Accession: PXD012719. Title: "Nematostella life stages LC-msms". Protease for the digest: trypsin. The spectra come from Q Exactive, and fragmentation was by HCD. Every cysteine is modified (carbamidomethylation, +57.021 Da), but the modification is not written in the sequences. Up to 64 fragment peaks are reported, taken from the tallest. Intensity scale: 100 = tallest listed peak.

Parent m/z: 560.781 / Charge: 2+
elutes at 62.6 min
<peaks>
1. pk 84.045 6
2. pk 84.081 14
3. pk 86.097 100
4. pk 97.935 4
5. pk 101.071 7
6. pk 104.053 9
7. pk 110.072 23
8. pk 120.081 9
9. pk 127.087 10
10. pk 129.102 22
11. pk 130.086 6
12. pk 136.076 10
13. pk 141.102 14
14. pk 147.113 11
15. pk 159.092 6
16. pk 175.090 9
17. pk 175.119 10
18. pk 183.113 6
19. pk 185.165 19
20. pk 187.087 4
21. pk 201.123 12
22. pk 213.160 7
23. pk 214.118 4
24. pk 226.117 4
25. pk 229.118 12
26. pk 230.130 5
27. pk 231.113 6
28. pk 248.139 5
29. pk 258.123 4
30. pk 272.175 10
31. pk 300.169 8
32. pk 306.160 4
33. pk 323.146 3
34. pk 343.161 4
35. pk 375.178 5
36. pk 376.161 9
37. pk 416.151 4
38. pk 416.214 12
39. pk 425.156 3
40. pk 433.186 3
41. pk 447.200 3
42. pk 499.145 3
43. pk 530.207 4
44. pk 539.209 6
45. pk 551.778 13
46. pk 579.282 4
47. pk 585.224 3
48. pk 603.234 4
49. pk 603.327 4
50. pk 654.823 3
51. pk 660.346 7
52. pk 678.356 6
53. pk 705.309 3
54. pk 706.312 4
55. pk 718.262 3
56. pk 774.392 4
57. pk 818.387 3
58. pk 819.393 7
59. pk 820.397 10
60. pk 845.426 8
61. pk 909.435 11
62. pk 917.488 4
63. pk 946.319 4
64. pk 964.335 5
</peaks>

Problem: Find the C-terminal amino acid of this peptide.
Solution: Arginine, R.

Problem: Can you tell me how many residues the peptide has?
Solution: The peptide is 10 residues long.

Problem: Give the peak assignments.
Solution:
- imm Q-NH3, 84.05
- imm L/I, 86.10
- a1, 101.07
- imm M, 104.05
- imm F, 120.08
- y1, 175.12
- a2, 248.14
- b2-H2O, 258.12
- y2, 306.16
- precursor-H2O^2+, 551.78
- y5, 603.33
- y6, 660.35
- y7, 774.39
- y8, 845.43

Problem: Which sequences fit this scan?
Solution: QFANGPSIMR
Confidence: confident, 99%